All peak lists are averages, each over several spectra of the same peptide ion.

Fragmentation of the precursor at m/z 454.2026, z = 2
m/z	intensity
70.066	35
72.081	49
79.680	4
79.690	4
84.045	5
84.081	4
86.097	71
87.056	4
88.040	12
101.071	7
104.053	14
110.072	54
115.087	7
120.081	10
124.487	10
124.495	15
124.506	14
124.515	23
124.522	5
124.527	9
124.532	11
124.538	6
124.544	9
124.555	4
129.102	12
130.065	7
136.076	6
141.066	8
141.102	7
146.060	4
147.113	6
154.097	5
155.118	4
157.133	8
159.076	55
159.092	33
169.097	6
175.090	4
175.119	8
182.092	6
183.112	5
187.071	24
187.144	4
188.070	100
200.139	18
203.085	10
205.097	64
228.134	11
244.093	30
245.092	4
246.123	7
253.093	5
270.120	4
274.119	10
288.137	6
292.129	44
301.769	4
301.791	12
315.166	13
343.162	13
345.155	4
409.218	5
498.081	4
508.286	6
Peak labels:
205.097: y1 +W
292.129: y2 +S
187.071: b2 +DA
244.093: b3 +G
343.162: b4 +V
274.119: y2-H2O
345.155: y3-H2O
88.040: a1
159.076: a2
315.166: a4
228.134: AGV internal
288.137: GVM internal
72.081: imm. V
104.053: imm. M
159.092: imm. W
245.092: b3 isotope
Candidate sequences:
1. DAGVMAASW, 99%
Modified residues: none
Calculated mass: 906.3906 Da
Intensity explained: 40%
Cleavages seen: 5 of 8
Protein's organism: Escherichia coli

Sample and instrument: This sample is of Escherichia coli origin. Frag. method: HCD.